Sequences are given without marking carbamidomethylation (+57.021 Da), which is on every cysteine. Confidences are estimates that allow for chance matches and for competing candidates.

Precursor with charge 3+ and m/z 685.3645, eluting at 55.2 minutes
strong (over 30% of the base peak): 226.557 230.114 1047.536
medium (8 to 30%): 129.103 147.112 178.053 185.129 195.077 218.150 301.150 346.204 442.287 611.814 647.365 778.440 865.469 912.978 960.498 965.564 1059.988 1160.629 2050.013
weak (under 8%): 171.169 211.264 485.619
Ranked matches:
1) TQALELTHLSPTDVTTQAK [99%]
Molecular formula: C88H148N24O32
Calculated mass: 2053.0691 Da
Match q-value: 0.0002
Protein match: MPN domain-containing protein (FOMPIDRAFT_1051464, S8DZL4)
Location: 2185-2203
Measured neutral mass: 2053.072 Da
Order taken from the database: T1-Q2, L4-H8, P11-D13, V14-T16
Fragment matches: 129.10: y1-H2O; 147.11: y1; 185.13: internal AL; 218.15: y2; 230.11: b2; 301.15: b3; 346.20: y3; 647.37: y6; 912.98: y17²⁺; 960.50: y9; 1047.54: y10; 1160.63: y11

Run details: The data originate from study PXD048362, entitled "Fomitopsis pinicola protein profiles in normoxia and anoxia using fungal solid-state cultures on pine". Sample species: Fomitopsis pinicola. Shotgun proteomics compared the brown-rot fungus Fomitopsis pinicola grown in solid-state culture on pine wood under normoxia (air) and anoxia (nitrogen). The aim was to characterise the molecular changes, including wood-degrading enzymes, induced by each atmosphere. Proteolytic enzyme: trypsin. The instrument was Orbitrap Exploris 480.